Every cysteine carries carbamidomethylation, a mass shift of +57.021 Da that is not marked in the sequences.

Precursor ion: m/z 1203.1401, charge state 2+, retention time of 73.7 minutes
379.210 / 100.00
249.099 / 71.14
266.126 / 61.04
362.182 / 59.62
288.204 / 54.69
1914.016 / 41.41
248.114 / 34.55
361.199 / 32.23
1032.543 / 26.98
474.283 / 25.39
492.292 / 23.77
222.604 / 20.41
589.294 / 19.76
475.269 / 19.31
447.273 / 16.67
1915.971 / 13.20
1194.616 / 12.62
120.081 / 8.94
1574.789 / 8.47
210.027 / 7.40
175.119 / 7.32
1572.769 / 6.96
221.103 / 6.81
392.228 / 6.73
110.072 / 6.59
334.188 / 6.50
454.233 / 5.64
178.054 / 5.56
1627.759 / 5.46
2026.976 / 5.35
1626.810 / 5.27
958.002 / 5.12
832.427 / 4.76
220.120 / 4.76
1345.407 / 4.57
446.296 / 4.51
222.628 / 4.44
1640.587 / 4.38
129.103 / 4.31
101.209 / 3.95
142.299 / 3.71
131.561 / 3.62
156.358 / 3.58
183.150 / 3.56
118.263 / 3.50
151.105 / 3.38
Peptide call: QHIIPLENVTIDSIKDEGDLR
Certainty: fairly high
PTMs: none; Molecular formula: C104H173N29O36; Mass error: +2.4 ppm; Bonds covered: 9 of 20; Protein: Pleckstrin homology domain-containing family F member 2 (PLEKHF2, Q9H8W4); Location: 77-97
Interpreted peaks:
379.210	b3
249.099	b2-NH3
266.126	b2
362.182	b3-NH3
288.204	y2
1914.016	y17
248.114	b2-H2O
361.199	b3-H2O
1032.543	y9
474.283	b4-H2O
492.292	b4
589.294	y5
475.269	b4-NH3
1194.616	p-NH3^2
1574.789	y14
175.119	y1
110.072	immonium H
454.233	PLEN internal
832.427	y7

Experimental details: The sample is from Homo sapiens. For digestion, trypsin was used. Which fragmentation method? HCD.